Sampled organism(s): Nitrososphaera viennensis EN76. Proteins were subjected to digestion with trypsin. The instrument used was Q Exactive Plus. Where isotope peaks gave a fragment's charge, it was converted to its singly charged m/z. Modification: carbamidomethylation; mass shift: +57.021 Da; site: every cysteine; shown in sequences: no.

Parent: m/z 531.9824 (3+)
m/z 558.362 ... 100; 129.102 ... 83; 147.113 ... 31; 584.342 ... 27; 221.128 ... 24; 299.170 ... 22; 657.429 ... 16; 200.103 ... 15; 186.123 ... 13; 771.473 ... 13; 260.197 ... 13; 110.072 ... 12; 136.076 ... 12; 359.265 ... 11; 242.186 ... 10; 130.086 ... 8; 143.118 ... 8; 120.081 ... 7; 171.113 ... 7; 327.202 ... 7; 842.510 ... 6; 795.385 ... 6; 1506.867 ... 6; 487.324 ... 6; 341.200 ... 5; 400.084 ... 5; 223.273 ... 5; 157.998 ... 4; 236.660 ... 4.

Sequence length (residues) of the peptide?
It has 16 residues.

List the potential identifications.
IKVADGPAANVAQVLK
Certainty: 99%

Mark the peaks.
[(558.36, "y5+"), (129.10, "y1-H2O+"), (147.11, "y1+"), (584.34, "b6+"), (299.17, "internal VAQ"), (657.43, "y6+"), (200.10, "internal AQ"), (771.47, "y7+"), (260.20, "y2+"), (359.27, "y3+"), (242.19, "b2+"), (130.09, "y1-NH3+"), (143.12, "internal VA-CO"), (171.11, "internal VA"), (842.51, "y8+"), (487.32, "y4+"), (341.20, "b7++")]